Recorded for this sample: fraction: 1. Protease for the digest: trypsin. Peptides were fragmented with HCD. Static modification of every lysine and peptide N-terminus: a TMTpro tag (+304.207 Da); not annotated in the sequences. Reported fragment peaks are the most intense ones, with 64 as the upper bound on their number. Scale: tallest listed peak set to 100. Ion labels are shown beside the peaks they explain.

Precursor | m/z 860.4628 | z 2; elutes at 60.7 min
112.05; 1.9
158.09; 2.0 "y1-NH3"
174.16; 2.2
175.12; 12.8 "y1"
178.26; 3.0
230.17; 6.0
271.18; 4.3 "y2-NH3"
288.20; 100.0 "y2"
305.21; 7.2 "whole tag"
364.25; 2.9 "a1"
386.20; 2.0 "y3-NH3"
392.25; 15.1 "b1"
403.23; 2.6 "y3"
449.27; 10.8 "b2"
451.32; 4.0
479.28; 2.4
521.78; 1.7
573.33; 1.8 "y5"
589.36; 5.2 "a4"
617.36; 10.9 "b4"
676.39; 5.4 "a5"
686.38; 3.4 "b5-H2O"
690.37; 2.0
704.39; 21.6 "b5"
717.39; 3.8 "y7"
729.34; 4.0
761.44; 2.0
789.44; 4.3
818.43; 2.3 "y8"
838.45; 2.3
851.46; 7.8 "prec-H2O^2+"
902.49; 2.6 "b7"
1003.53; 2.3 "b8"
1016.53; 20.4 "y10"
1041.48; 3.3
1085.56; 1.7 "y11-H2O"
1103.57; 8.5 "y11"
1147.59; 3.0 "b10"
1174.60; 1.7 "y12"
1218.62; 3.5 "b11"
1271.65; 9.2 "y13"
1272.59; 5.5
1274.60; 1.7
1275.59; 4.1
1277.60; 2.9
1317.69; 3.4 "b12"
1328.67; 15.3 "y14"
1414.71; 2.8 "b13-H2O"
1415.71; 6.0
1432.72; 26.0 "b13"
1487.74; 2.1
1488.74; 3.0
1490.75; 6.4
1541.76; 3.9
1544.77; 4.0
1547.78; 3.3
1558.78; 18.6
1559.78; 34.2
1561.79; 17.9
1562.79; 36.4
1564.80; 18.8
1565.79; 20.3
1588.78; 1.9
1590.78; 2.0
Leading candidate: SGPASPTTGSAVDIR
Posterior probability: 0.99
Alternatives: none close
PTMs: only the fixed ones; Error: -0.8 ppm; Matched intensity: 58%; Backbone bonds with an ion: 12 of 14; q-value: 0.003; Peptide ends: one end was not made by the enzyme